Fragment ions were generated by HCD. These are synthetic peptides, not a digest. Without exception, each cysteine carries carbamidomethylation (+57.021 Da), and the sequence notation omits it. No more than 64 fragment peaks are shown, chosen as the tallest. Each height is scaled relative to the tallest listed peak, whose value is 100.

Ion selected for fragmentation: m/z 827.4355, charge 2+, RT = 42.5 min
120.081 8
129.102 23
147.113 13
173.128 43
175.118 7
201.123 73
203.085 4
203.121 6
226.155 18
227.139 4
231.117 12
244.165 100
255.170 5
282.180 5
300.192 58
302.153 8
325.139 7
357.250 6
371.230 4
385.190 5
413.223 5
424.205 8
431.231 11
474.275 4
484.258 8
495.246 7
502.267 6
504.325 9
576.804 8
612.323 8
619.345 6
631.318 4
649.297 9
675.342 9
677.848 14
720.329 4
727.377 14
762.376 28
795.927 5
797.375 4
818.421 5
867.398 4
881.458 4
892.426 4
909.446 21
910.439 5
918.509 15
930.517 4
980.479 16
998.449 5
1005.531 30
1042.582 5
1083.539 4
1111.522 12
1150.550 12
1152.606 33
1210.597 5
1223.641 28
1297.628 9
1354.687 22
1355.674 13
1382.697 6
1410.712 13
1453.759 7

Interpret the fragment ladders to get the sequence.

The 2+ precursor ion, m/z 827.4355, has neutral mass 1652.856 Da.

The y-ion series, read from the C-terminus, with a start of 19.018 (water plus a proton):
y1 147.113: +128.095 = K
y2 244.165: +97.052 = P
y3 357.250: +113.085 = L/I
y4 504.325: +147.075 = F
y5 619.345: +115.020 = D
y? 918.509: +299.164 = tentatively L/I + W, order unknown
y? 1005.531: +87.022 = S
y? 1152.606: +147.075 = F
y? 1223.641: +71.035 = A
y? 1354.687: +131.046 = M
y? 1453.759: +99.072 = V
The whole peptide (MH+) lies 200.10 above the last y ion, matching tentatively L/I + S, or T + V, order unknown

b ions read from the N-terminal end; the starting point is a proton (1.007):
b2 201.123: +200.116 = tentatively L/I + S, or T + V, order unknown
b3 300.192: +99.069 = V
b4 431.231: +131.039 = M
b5 502.267: +71.036 = A
b? 1150.550: +648.283 = residues left unassigned
b? 1297.628: +147.078 = F
b? 1410.712: +113.084 = L/I
End of the b ladder to MH+ - H2O: 225.14 = tentatively K + P, order unknown

The steps fix (200.116 Da)VMAFS(299.164 Da)DFLPK, where a mass stands for residues that they leave open. L stands for leucine or isoleucine, which have the same mass.

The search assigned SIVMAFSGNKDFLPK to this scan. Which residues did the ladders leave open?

200.116: SI, 200.116 by calculation
299.164: GNK, 299.159 by calculation
Total: 1652.860 Da calculated, 1652.856 Da from the precursor.

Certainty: 99%
Peak annotations: y1 at 147.113 | y2 at 244.165 | y3 at 357.250 | y4 at 504.325 | y5 at 619.345 | y8 at 918.509 | y9 at 1005.531 | y10 at 1152.606 | y10(2+) at 576.804 | y11 at 1223.641 | y11(2+) at 612.323 | y12 at 1354.687 | y12(2+) at 677.848 | y13 at 1453.759 | y13(2+) at 727.377 | b2 at 201.123 | b3 at 300.192 | b4 at 431.231 | b5 at 502.267 | b11 at 1150.550 | b12 at 1297.628 | b13 at 1410.712 | y1-18 at 129.102 | y2-18 at 226.155 | y2-17 at 227.139 | b3-18 at 282.180 | b4-18 at 413.223 | b5-18 at 484.258 | b6-18 at 631.318 | a2 at 173.128 | a5 at 474.275 | p-18(2+) at 818.421 | internal MA at 203.085 | internal VM-28 at 203.121 | internal VM at 231.117 | internal VMA at 302.153 | immonium F at 120.081